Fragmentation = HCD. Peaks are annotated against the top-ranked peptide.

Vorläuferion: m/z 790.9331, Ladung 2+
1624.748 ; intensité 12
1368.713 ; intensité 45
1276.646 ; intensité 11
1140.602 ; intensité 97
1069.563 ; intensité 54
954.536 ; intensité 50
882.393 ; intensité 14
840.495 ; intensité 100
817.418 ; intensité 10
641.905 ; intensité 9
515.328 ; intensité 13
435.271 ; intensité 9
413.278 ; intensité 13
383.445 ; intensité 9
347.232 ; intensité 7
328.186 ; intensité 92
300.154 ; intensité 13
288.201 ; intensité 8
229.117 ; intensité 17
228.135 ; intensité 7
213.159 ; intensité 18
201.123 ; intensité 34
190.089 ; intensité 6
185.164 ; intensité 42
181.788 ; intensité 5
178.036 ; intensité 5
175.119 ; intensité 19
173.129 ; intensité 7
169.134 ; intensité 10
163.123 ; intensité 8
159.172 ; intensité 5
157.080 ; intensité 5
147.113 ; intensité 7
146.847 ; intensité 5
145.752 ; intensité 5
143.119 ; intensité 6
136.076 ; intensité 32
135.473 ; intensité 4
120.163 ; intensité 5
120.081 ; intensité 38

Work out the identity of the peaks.
| m/z | ion |
|---|---|
| 175.119 | y1 |
| 288.201 | y2 |
| 515.328 | y4 |
| 840.495 | y7 |
| 954.536 | y8 |
| 1069.563 | y9 |
| 1140.602 | y10 |
| 1368.713 | y12 |
| 213.159 | b2 |
| 328.186 | b3 |
| 1276.646 | b12-NH3 |
| 185.164 | a2 |
| 201.123 | internal LD-CO |
| 228.135 | internal NI |
| 229.117 | internal LD |
| 300.154 | internal DIA |

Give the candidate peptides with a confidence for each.
VLDIADNPVENIIR
Confidence in the match: 99%

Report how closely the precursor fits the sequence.
The error is -3.4 ppm relative to the theoretical m/z of 790.9358.

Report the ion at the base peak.
m/z 840.495 is identified as y7, representing the last 7 residues (PVENIIR), charge 1+.

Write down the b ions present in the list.
b2 and b3.

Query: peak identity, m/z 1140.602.
The ion observed at m/z 1140.602 is y10. It represents the last 10 residues (ADNPVENIIR), charge 1+.